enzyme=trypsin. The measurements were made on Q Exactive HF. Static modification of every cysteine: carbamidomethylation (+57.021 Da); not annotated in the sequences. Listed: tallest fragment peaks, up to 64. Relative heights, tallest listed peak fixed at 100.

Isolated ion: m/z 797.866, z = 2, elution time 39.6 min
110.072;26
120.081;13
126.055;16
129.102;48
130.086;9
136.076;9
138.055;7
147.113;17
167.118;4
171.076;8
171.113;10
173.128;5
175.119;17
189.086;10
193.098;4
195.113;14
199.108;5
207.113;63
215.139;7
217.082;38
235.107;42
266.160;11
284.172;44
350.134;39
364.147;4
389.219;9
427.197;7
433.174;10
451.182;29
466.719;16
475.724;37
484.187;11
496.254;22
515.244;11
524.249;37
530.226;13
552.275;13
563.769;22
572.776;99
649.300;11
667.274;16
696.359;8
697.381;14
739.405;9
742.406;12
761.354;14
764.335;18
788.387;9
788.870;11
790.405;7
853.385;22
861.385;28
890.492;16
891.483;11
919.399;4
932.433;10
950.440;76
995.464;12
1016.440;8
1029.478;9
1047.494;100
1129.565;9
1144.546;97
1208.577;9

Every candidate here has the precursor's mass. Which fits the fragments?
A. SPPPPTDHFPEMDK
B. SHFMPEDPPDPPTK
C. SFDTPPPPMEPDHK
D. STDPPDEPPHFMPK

Answer: C (SFDTPPPPMEPDHK). Matches (b and y ions) = 1 for A, 2 for B, 14 for C and 2 for D.

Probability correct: 99%
Peak assignments: {"y1": 147.113, "y2": 284.172, "y4": 496.254, "y7": 853.385, "y7++": 427.197, "y8": 950.440, "y8++": 475.724, "y9": 1047.494, "y9++": 524.249, "y10": 1144.546, "y10++": 572.776, "b2": 235.107, "b3": 350.134, "b4": 451.182, "y1-H2O": 129.102, "y1-NH3": 130.086, "y2-H2O": 266.160, "y8-H2O": 932.433, "y8-H2O++": 466.719, "y9-H2O": 1029.478, "y9-H2O++": 515.244, "y10-H2O++": 563.769, "b4-H2O": 433.174, "b5-H2O": 530.226, "a2": 207.113, "internal PP-CO": 167.118, "internal TP-CO": 171.113, "internal DT-CO": 189.086, "internal PP": 195.113, "internal TP": 199.108, "internal DT": 217.082, "internal FDT": 364.147, "internal PPPP": 389.219, "internal PPPPME": 649.300, "internal PPMEPD": 667.274, "Imm-H": 110.072, "Imm-F": 120.081}